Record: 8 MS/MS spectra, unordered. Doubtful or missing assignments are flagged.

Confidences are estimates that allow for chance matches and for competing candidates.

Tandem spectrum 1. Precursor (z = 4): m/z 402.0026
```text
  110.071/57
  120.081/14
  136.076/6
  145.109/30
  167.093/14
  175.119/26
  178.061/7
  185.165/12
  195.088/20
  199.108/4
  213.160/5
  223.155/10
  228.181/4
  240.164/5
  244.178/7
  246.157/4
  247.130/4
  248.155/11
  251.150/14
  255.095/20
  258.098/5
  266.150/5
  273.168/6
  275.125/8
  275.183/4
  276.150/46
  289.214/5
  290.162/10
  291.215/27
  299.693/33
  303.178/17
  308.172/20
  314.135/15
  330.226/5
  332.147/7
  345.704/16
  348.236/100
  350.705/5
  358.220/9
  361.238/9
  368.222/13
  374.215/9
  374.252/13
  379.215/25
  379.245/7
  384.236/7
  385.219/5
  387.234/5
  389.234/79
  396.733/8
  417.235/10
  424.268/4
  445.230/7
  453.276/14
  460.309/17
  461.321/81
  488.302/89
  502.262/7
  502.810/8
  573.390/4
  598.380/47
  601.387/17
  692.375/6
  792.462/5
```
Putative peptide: (itraq4)-MIVIVLGHHLGK(itraq4)
ID confidence: 0.99
Matched intensity: 74% | Bond coverage: 11 of 11 | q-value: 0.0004
What each peak is:
```text
  110.071/57 <Imm-H>
  120.081/14 <unknown>
  136.076/6 <unknown>
  145.109/30 <intact tag>
  167.093/14 <int(GH-CO)>
  175.119/26 <unknown>
  178.061/7 <unknown>
  185.165/12 <int(IV-CO)>
  195.088/20 <int(GH)>
  199.108/4 <unknown>
  213.160/5 <int(IV)>
  223.155/10 <int(HL-CO)>
  228.181/4 <unknown>
  240.164/5 <unknown>
  244.178/7 <unknown>
  246.157/4 <unknown>
  247.130/4 <int(HH-CO)>
  248.155/11 <a1>
  251.150/14 <int(HL)>
  255.095/20 <unknown>
  258.098/5 <unknown>
  266.150/5 <unknown>
  273.168/6 <unknown>
  275.125/8 <int(HH)>
  275.183/4 <unknown>
  276.150/46 <b1>
  289.214/5 <unknown>
  290.162/10 <unknown>
  291.215/27 <y1>
  299.693/33 <y4^2>
  303.178/17 <unknown>
  308.172/20 <int(LGH)>
  314.135/15 <unknown>
  330.226/5 <y2-H2O>
  332.147/7 <int(GHH)>
  345.704/16 <unknown>
  348.236/100 <y2>
  350.705/5 <unknown>
  358.220/9 <unknown>
  361.238/9 <a2>
  368.222/13 <y5^2>
  374.215/9 <unknown>
  374.252/13 <unknown>
  379.215/25 <unknown>
  379.245/7 <unknown>
  384.236/7 <unknown>
  385.219/5 <unknown>
  387.234/5 <unknown>
  389.234/79 <b2>
  396.733/8 <y6^2>
  417.235/10 <unknown>
  424.268/4 <unknown>
  445.230/7 <int(LGHH)>
  453.276/14 <y7^2>
  460.309/17 <a3>
  461.321/81 <y3>
  488.302/89 <b3>
  502.262/7 <unknown>
  502.810/8 <y8^2>
  573.390/4 <a4>
  598.380/47 <y4>
  601.387/17 <b4>
  692.375/6 <unknown>
  792.462/5 <y6>
```

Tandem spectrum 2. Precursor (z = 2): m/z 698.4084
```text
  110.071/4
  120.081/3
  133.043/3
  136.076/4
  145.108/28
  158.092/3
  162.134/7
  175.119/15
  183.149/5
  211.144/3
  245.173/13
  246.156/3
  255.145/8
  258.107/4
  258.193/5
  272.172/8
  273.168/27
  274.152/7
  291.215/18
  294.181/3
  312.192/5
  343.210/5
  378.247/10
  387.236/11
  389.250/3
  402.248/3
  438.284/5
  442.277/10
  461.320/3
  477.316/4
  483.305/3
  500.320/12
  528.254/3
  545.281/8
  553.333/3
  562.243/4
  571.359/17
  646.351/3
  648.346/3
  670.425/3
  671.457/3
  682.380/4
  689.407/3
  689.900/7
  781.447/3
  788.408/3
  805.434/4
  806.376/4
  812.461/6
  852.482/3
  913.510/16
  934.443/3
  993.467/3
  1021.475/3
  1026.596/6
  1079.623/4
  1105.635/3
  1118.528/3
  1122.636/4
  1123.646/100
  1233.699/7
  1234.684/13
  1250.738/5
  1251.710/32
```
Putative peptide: (itraq4)-QPLTIQEVAPR
ID confidence: 0.99
Matched intensity: 55% | Bond coverage: 8 of 10 | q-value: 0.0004 | From protein: Quinone oxidoreductase-like protein 2 (Cryzl2, Q3UNZ8) | Taxon: Mus musculus
What each peak is:
```text
  110.071/4 <unknown>
  120.081/3 <unknown>
  133.043/3 <unknown>
  136.076/4 <unknown>
  145.108/28 <intact tag>
  158.092/3 <y1-NH3>
  162.134/7 <unknown>
  175.119/15 <y1>
  183.149/5 <int(PL-CO)>
  211.144/3 <int(PL)>
  245.173/13 <a1>
  246.156/3 <unknown>
  255.145/8 <y2-NH3>
  258.107/4 <int(QE)>
  258.193/5 <unknown>
  272.172/8 <y2>
  273.168/27 <b1>
  274.152/7 <unknown>
  291.215/18 <unknown>
  294.181/3 <int(PLT-H2O)>
  312.192/5 <int(PLT)>
  343.210/5 <y3>
  378.247/10 <unknown>
  387.236/11 <unknown>
  389.250/3 <unknown>
  402.248/3 <unknown>
  438.284/5 <unknown>
  442.277/10 <y4>
  461.320/3 <unknown>
  477.316/4 <unknown>
  483.305/3 <b3>
  500.320/12 <unknown>
  528.254/3 <unknown>
  545.281/8 <unknown>
  553.333/3 <int(PLTIQ)>
  562.243/4 <unknown>
  571.359/17 <unknown>
  646.351/3 <unknown>
  648.346/3 <unknown>
  670.425/3 <unknown>
  671.457/3 <unknown>
  682.380/4 <int(PLTIQE)>
  689.407/3 <parent-H2O^2>
  689.900/7 <parent-NH3^2>
  781.447/3 <unknown>
  788.408/3 <unknown>
  805.434/4 <unknown>
  806.376/4 <unknown>
  812.461/6 <y7>
  852.482/3 <unknown>
  913.510/16 <y8>
  934.443/3 <unknown>
  993.467/3 <unknown>
  1021.475/3 <unknown>
  1026.596/6 <y9>
  1079.623/4 <unknown>
  1105.635/3 <y10-H2O>
  1118.528/3 <unknown>
  1122.636/4 <unknown>
  1123.646/100 <y10>
  1233.699/7 <unknown>
  1234.684/13 <unknown>
  1250.738/5 <unknown>
  1251.710/32 <unknown>
```

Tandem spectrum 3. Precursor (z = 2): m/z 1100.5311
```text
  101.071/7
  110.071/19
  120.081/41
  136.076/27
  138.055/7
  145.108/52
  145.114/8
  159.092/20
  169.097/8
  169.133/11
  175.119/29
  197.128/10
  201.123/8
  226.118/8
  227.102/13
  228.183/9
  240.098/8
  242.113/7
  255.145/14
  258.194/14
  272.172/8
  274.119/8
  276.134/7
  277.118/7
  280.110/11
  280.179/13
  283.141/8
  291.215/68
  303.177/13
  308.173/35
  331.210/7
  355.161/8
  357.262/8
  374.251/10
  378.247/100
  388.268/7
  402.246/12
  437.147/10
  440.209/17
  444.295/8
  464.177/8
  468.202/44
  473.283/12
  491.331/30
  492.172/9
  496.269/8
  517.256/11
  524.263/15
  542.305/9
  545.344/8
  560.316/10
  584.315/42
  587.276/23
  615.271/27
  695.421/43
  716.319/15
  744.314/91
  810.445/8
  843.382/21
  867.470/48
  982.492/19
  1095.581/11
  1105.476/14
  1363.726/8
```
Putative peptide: (itraq4)-YC(cam)FEVFDLN(deam)GDGFISK(itraq4)
ID confidence: 0.90
Matched intensity: 63% | Bond coverage: 13 of 15 | From protein: Calaxin (Clxn, Q9D3N2) | Taxon: Mus musculus
What each peak is:
```text
  101.071/7 <unknown>
  110.071/19 <unknown>
  120.081/41 <Imm-F>
  136.076/27 <Imm-Y>
  138.055/7 <unknown>
  145.108/52 <intact tag>
  145.114/8 <unknown>
  159.092/20 <unknown>
  169.097/8 <unknown>
  169.133/11 <unknown>
  175.119/29 <unknown>
  197.128/10 <unknown>
  201.123/8 <int(IS)>
  226.118/8 <unknown>
  227.102/13 <unknown>
  228.183/9 <unknown>
  240.098/8 <unknown>
  242.113/7 <unknown>
  255.145/14 <unknown>
  258.194/14 <unknown>
  272.172/8 <unknown>
  274.119/8 <unknown>
  276.134/7 <unknown>
  277.118/7 <int(FE)>
  280.110/11 <unknown>
  280.179/13 <a1>
  283.141/8 <unknown>
  291.215/68 <y1>
  303.177/13 <unknown>
  308.173/35 <b1>
  331.210/7 <unknown>
  355.161/8 <unknown>
  357.262/8 <unknown>
  374.251/10 <unknown>
  378.247/100 <y2>
  388.268/7 <unknown>
  402.246/12 <unknown>
  437.147/10 <int(C(cam)FE)>
  440.209/17 <a2>
  444.295/8 <unknown>
  464.177/8 <unknown>
  468.202/44 <b2>
  473.283/12 <unknown>
  491.331/30 <y3>
  492.172/9 <unknown>
  496.269/8 <unknown>
  517.256/11 <unknown>
  524.263/15 <unknown>
  542.305/9 <unknown>
  545.344/8 <unknown>
  560.316/10 <unknown>
  584.315/42 <unknown>
  587.276/23 <a3>
  615.271/27 <b3>
  695.421/43 <y5>
  716.319/15 <a4>
  744.314/91 <b4>
  810.445/8 <y6>
  843.382/21 <b5>
  867.470/48 <y7>
  982.492/19 <y8>
  1095.581/11 <y9>
  1105.476/14 <b7>
  1363.726/8 <unknown>
```

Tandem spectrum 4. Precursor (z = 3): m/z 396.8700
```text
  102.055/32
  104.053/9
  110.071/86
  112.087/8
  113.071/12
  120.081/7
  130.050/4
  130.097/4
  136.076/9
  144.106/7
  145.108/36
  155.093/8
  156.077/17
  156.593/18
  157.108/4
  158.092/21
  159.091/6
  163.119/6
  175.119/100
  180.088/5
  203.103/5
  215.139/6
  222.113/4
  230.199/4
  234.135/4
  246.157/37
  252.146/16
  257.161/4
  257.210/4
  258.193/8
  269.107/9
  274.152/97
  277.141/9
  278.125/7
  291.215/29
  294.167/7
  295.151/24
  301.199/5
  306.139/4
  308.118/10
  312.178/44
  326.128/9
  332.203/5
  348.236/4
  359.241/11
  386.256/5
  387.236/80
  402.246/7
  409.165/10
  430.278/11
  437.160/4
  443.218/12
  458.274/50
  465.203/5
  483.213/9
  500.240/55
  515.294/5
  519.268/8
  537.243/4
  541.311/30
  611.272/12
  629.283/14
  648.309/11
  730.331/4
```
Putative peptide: (itraq4)-ELATEGMHR via the M+1 peak
ID confidence: 0.99
Matched intensity: 76% | Bond coverage: 8 of 8 | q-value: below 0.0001 | From protein: Leucine--tRNA ligase, cytoplasmic (Lars1, Q8BMJ2) | Taxon: Mus musculus
What each peak is:
```text
  102.055/32 <Imm-E>
  104.053/9 <Imm-M>
  110.071/86 <Imm-H>
  112.087/8 <Imm-R-NH3>
  113.071/12 <unknown>
  120.081/7 <unknown>
  130.050/4 <unknown>
  130.097/4 <unknown>
  136.076/9 <unknown>
  144.106/7 <unknown>
  145.108/36 <intact tag>
  155.093/8 <unknown>
  156.077/17 <unknown>
  156.593/18 <y2^2>
  157.108/4 <y1-H2O>
  158.092/21 <y1-NH3>
  159.091/6 <unknown>
  163.119/6 <unknown>
  175.119/100 <y1>
  180.088/5 <unknown>
  203.103/5 <unknown>
  215.139/6 <unknown>
  222.113/4 <y3^2>
  230.199/4 <unknown>
  234.135/4 <unknown>
  246.157/37 <a1>
  252.146/16 <unknown>
  257.161/4 <unknown>
  257.210/4 <unknown>
  258.193/8 <unknown>
  269.107/9 <int(MH)>
  274.152/97 <b1>
  277.141/9 <unknown>
  278.125/7 <unknown>
  291.215/29 <unknown>
  294.167/7 <y2-H2O>
  295.151/24 <y2-NH3>
  301.199/5 <unknown>
  306.139/4 <y5-H2O^2>
  308.118/10 <unknown>
  312.178/44 <y2>
  326.128/9 <int(GMH)>
  332.203/5 <unknown>
  348.236/4 <unknown>
  359.241/11 <a2>
  386.256/5 <unknown>
  387.236/80 <b2>
  402.246/7 <unknown>
  409.165/10 <unknown>
  430.278/11 <a3>
  437.160/4 <unknown>
  443.218/12 <y3>
  458.274/50 <b3>
  465.203/5 <unknown>
  483.213/9 <y4-NH3>
  500.240/55 <y4>
  515.294/5 <unknown>
  519.268/8 <unknown>
  537.243/4 <unknown>
  541.311/30 <b4-H2O>
  611.272/12 <y5-H2O>
  629.283/14 <y5>
  648.309/11 <unknown>
  730.331/4 <y6>
```

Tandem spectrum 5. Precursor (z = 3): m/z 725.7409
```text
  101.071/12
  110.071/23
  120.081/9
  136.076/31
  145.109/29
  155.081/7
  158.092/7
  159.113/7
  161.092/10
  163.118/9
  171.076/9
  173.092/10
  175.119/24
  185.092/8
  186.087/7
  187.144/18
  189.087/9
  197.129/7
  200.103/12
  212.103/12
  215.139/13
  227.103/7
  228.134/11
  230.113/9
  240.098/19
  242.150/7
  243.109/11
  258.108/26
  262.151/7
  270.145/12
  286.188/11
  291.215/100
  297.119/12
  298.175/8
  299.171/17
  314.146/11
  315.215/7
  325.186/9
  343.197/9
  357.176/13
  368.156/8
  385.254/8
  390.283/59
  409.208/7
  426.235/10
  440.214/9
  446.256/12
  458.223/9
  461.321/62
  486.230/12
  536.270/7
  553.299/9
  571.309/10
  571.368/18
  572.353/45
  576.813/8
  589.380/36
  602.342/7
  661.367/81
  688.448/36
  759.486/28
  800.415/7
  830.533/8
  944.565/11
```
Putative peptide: TSSVTLQTITAQNAAVQAVK(itraq4)
ID confidence: 0.90
Matched intensity: 65% | Bond coverage: 8 of 19 | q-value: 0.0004 | From protein: MICOS complex subunit Mic60 (Immt, Q8CAQ8) | Taxon: Mus musculus
What each peak is:
```text
  101.071/12 <Imm-Q>
  110.071/23 <unknown>
  120.081/9 <unknown>
  136.076/31 <unknown>
  145.109/29 <intact tag>
  155.081/7 <int(TA-H2O)>
  158.092/7 <int(NA-CO)>
  159.113/7 <unknown>
  161.092/10 <a2>
  163.118/9 <unknown>
  171.076/9 <b2-H2O>
  173.092/10 <int(TA)>
  175.119/24 <unknown>
  185.092/8 <unknown>
  186.087/7 <int(NA)>
  187.144/18 <int(TL-CO)>
  189.087/9 <b2>
  197.129/7 <int(TL-H2O)>
  200.103/12 <int(AQ)>
  212.103/12 <int(QT-H2O)>
  215.139/13 <int(TL)>
  227.103/7 <unknown>
  228.134/11 <int(VQ)>
  230.113/9 <int(QT)>
  240.098/19 <unknown>
  242.150/7 <int(LQ)>
  243.109/11 <int(QN)>
  258.108/26 <b3-H2O>
  262.151/7 <unknown>
  270.145/12 <unknown>
  286.188/11 <unknown>
  291.215/100 <y1>
  297.119/12 <unknown>
  298.175/8 <unknown>
  299.171/17 <int(AVQ)>
  314.146/11 <int(AQN)>
  315.215/7 <unknown>
  325.186/9 <int(TLQ-H2O)>
  343.197/9 <int(TLQ)>
  357.176/13 <b4-H2O>
  368.156/8 <unknown>
  385.254/8 <unknown>
  390.283/59 <y2>
  409.208/7 <unknown>
  426.235/10 <unknown>
  440.214/9 <unknown>
  446.256/12 <unknown>
  458.223/9 <b5-H2O>
  461.321/62 <y3>
  486.230/12 <unknown>
  536.270/7 <unknown>
  553.299/9 <unknown>
  571.309/10 <b6-H2O>
  571.368/18 <y4-H2O>
  572.353/45 <y4-NH3>
  576.813/8 <unknown>
  589.380/36 <y4>
  602.342/7 <unknown>
  661.367/81 <unknown>
  688.448/36 <y5>
  759.486/28 <y6>
  800.415/7 <b8-H2O>
  830.533/8 <unknown>
  944.565/11 <y8>
```

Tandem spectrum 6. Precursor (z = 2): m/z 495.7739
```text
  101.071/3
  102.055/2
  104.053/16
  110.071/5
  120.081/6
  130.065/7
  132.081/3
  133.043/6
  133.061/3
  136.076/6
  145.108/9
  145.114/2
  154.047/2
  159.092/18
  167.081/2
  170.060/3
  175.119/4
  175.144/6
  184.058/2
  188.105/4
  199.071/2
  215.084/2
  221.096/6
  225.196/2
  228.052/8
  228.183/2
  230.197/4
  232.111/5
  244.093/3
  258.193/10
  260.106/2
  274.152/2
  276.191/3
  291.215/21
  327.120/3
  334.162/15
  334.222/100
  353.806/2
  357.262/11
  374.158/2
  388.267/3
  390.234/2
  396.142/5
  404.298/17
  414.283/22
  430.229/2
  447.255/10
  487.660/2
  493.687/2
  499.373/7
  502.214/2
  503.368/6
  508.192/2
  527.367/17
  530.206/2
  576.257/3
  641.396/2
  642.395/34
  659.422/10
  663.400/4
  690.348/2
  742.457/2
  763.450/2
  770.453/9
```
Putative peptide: (itraq4)-IVGLDQMA
ID confidence: 0.98
Matched intensity: 31% | Bond coverage: 6 of 7 | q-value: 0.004 | From protein: Myosin-11 (Myh11, O08638) | Taxon: Mus musculus
What each peak is:
```text
  101.071/3 <Imm-Q>
  102.055/2 <unknown>
  104.053/16 <Imm-M>
  110.071/5 <unknown>
  120.081/6 <unknown>
  130.065/7 <unknown>
  132.081/3 <unknown>
  133.043/6 <unknown>
  133.061/3 <unknown>
  136.076/6 <unknown>
  145.108/9 <intact tag>
  145.114/2 <unknown>
  154.047/2 <unknown>
  159.092/18 <unknown>
  167.081/2 <unknown>
  170.060/3 <unknown>
  175.119/4 <unknown>
  175.144/6 <unknown>
  184.058/2 <unknown>
  188.105/4 <unknown>
  199.071/2 <unknown>
  215.084/2 <unknown>
  221.096/6 <y2>
  225.196/2 <unknown>
  228.052/8 <unknown>
  228.183/2 <unknown>
  230.197/4 <a1>
  232.111/5 <unknown>
  244.093/3 <unknown>
  258.193/10 <b1>
  260.106/2 <unknown>
  274.152/2 <unknown>
  276.191/3 <unknown>
  291.215/21 <unknown>
  327.120/3 <unknown>
  334.162/15 <unknown>
  334.222/100 <unknown>
  353.806/2 <unknown>
  357.262/11 <b2>
  374.158/2 <unknown>
  388.267/3 <unknown>
  390.234/2 <unknown>
  396.142/5 <unknown>
  404.298/17 <unknown>
  414.283/22 <b3>
  430.229/2 <unknown>
  447.255/10 <unknown>
  487.660/2 <unknown>
  493.687/2 <unknown>
  499.373/7 <a4>
  502.214/2 <unknown>
  503.368/6 <unknown>
  508.192/2 <unknown>
  527.367/17 <b4>
  530.206/2 <unknown>
  576.257/3 <unknown>
  641.396/2 <unknown>
  642.395/34 <b5>
  659.422/10 <unknown>
  663.400/4 <unknown>
  690.348/2 <unknown>
  742.457/2 <a6>
  763.450/2 <unknown>
  770.453/9 <b6>
```

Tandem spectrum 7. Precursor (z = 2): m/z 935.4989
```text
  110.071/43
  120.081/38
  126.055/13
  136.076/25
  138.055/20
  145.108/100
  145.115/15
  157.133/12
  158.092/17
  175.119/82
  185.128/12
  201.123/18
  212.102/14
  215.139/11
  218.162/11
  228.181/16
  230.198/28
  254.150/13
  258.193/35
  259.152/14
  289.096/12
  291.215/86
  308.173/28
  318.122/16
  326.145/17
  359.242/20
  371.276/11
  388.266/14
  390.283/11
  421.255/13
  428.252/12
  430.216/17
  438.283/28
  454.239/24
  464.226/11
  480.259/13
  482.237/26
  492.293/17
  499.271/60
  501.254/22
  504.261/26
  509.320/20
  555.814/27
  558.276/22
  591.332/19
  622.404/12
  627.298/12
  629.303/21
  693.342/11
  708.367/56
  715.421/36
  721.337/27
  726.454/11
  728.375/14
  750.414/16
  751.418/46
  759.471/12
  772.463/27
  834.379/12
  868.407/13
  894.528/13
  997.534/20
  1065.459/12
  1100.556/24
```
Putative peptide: (itraq4)-NNGAGYFLEHLAFK(itraq4) via the M+1 peak
ID confidence: 0.99
Matched intensity: 34% | Bond coverage: 10 of 13 | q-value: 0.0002 | From protein: Cytochrome b-c1 complex subunit 1, mitochondrial (Uqcrc1, Q9CZ13) | Taxon: Mus musculus
What each peak is:
```text
  110.071/43 <Imm-H>
  120.081/38 <Imm-F>
  126.055/13 <unknown>
  136.076/25 <Imm-Y>
  138.055/20 <unknown>
  145.108/100 <intact tag>
  145.115/15 <unknown>
  157.133/12 <unknown>
  158.092/17 <unknown>
  175.119/82 <unknown>
  185.128/12 <unknown>
  201.123/18 <unknown>
  212.102/14 <unknown>
  215.139/11 <unknown>
  218.162/11 <unknown>
  228.181/16 <unknown>
  230.198/28 <unknown>
  254.150/13 <unknown>
  258.193/35 <unknown>
  259.152/14 <b1>
  289.096/12 <unknown>
  291.215/86 <y1>
  308.173/28 <unknown>
  318.122/16 <unknown>
  326.145/17 <unknown>
  359.242/20 <unknown>
  371.276/11 <unknown>
  388.266/14 <unknown>
  390.283/11 <unknown>
  421.255/13 <y2-NH3>
  428.252/12 <unknown>
  430.216/17 <b3>
  438.283/28 <y2>
  454.239/24 <unknown>
  464.226/11 <unknown>
  480.259/13 <unknown>
  482.237/26 <unknown>
  492.293/17 <y3-NH3>
  499.271/60 <unknown>
  501.254/22 <b4>
  504.261/26 <unknown>
  509.320/20 <y3>
  555.814/27 <unknown>
  558.276/22 <b5>
  591.332/19 <unknown>
  622.404/12 <y4>
  627.298/12 <unknown>
  629.303/21 <unknown>
  693.342/11 <a6>
  708.367/56 <unknown>
  715.421/36 <unknown>
  721.337/27 <b6>
  726.454/11 <unknown>
  728.375/14 <unknown>
  750.414/16 <unknown>
  751.418/46 <unknown>
  759.471/12 <unknown>
  772.463/27 <unknown>
  834.379/12 <unknown>
  868.407/13 <b7>
  894.528/13 <unknown>
  997.534/20 <unknown>
  1065.459/12 <unknown>
  1100.556/24 <unknown>
```

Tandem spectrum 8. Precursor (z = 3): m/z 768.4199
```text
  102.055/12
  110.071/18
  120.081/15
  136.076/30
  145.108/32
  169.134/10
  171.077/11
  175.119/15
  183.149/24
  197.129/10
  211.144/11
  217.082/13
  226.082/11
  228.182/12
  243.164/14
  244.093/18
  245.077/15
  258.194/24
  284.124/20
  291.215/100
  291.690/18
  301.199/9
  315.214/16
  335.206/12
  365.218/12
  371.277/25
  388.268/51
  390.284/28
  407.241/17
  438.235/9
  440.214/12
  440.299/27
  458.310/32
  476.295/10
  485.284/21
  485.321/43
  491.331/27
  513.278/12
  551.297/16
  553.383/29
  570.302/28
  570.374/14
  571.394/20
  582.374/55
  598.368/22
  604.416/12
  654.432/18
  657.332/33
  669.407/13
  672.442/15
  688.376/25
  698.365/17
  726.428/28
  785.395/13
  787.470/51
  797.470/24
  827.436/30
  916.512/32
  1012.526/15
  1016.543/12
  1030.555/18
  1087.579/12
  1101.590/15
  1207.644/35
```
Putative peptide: (itraq4)-GLP(ox)GIAGALGEP(ox)GPLGISGPP(ox)GAR
ID confidence: 0.65
What each peak is:
```text
  102.055/12 <Imm-E>
  110.071/18 <unknown>
  120.081/15 <unknown>
  136.076/30 <unknown>
  145.108/32 <intact tag>
  169.134/10 <unknown>
  171.077/11 <unknown>
  175.119/15 <y1>
  183.149/24 <unknown>
  197.129/10 <unknown>
  211.144/11 <unknown>
  217.082/13 <unknown>
  226.082/11 <unknown>
  228.182/12 <unknown>
  243.164/14 <unknown>
  244.093/18 <unknown>
  245.077/15 <unknown>
  258.194/24 <unknown>
  284.124/20 <unknown>
  291.215/100 <unknown>
  291.690/18 <unknown>
  301.199/9 <unknown>
  315.214/16 <b2>
  335.206/12 <unknown>
  365.218/12 <unknown>
  371.277/25 <unknown>
  388.268/51 <unknown>
  390.284/28 <unknown>
  407.241/17 <unknown>
  438.235/9 <unknown>
  440.214/12 <unknown>
  440.299/27 <unknown>
  458.310/32 <unknown>
  476.295/10 <unknown>
  485.284/21 <b4>
  485.321/43 <unknown>
  491.331/27 <unknown>
  513.278/12 <y5>
  551.297/16 <unknown>
  553.383/29 <unknown>
  570.302/28 <y6>
  570.374/14 <a5>
  571.394/20 <unknown>
  582.374/55 <unknown>
  598.368/22 <b5>
  604.416/12 <unknown>
  654.432/18 <unknown>
  657.332/33 <y7>
  669.407/13 <b6>
  672.442/15 <unknown>
  688.376/25 <unknown>
  698.365/17 <unknown>
  726.428/28 <b7>
  785.395/13 <unknown>
  787.470/51 <unknown>
  797.470/24 <b8>
  827.436/30 <y9>
  916.512/32 <unknown>
  1012.526/15 <unknown>
  1016.543/12 <unknown>
  1030.555/18 <unknown>
  1087.579/12 <unknown>
  1101.590/15 <unknown>
  1207.644/35 <y13>
```

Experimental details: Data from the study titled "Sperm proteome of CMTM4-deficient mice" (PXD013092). Source species: Mus musculus. Protein digestion was performed with trypsin. Mass spectrometer: Q Exactive.